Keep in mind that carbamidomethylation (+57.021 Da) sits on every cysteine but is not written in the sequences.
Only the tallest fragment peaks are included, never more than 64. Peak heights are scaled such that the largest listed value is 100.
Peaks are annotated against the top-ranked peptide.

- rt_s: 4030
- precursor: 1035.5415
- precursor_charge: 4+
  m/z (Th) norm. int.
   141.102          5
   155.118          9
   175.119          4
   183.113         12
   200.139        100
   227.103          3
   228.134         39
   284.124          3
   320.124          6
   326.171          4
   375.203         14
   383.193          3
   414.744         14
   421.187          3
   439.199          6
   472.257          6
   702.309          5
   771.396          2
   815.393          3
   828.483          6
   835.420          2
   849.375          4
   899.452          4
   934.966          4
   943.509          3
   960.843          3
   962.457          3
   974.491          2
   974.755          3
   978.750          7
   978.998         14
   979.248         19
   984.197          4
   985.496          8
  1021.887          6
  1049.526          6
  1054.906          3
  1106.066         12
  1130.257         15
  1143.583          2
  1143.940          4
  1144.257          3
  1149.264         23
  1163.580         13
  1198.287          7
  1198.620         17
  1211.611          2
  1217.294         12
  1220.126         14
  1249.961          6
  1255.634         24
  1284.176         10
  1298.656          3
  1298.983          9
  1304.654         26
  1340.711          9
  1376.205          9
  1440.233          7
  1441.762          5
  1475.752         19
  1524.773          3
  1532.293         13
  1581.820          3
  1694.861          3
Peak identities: 175.119 [y(1)], 828.483 [y(7)], 414.744 [y(7)^2], 943.509 [y(8)], 472.257 [y(8)^2], 771.396 [y(13)^2], 835.420 [y(14)^2], 899.452 [y(15)^2], 934.966 [y(16)^2], 985.496 [y(17)^2], 1049.526 [y(18)^2], 1106.066 [y(19)^2], 1163.580 [y(20)^2], 1220.126 [y(21)^2], 1284.176 [y(22)^2], 1340.711 [y(23)^2], 1376.205 [y(24)^2], 1440.233 [y(25)^2], 1475.752 [y(26)^2], 984.197 [y(26)^3], 1532.293 [y(27)^2], 1021.887 [y(27)^3], 1054.906 [y(28)^3], 1130.257 [y(30)^3], 1149.264 [y(31)^3], 1198.287 [y(32)^3], 1217.294 [y(33)^3], 1255.634 [y(34)^3], 1304.654 [y(35)^3], 978.750 [y(35)^4], 228.134 [b(2)], 375.203 [b(3)], 1524.773 [y(13)-NH3], 1211.611 [y(21)-NH3^2], 200.139 [a(2)], 227.103 [internal PE], 284.124 [internal GPE], 320.124 [internal FN(+0.98)G], 326.171 [internal PEV], 383.193 [internal GPEV], 978.998 [y(35)^4 M+1], 979.248 [y(35)^4 M+2], 1198.620 [y(32)^3 M+1]
Peptide call: NIFN(+0.98)GFGPEVIAQALKIDLQTAQQLQNQDDNRGNIVR
Assignment confidence: moderate
Alternatives: NIFNGFGPEVIAQALKIDLQTAQQLQNQDDNRGNIVR at M+1 (very low)
The 1 Da shift has two readings: isotope or deamidation.
Observed mass: 4138.137 Da

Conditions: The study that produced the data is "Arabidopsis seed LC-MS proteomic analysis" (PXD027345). Sample source (organism): Arabidopsis thaliana. Freeze-dried seeds extracted in Tris/sucrose/KCl/MgCl2 buffer with cycloheximide and chloramphenicol; chloroform/methanol precipitation; tryptic digest; Oasis HLB SPE cleanup; nanoAcquity 2-D UPLC coupled to Q Exactive HF. enzyme=trypsin. Instrument = Q Exactive HF; fragmentation = HCD.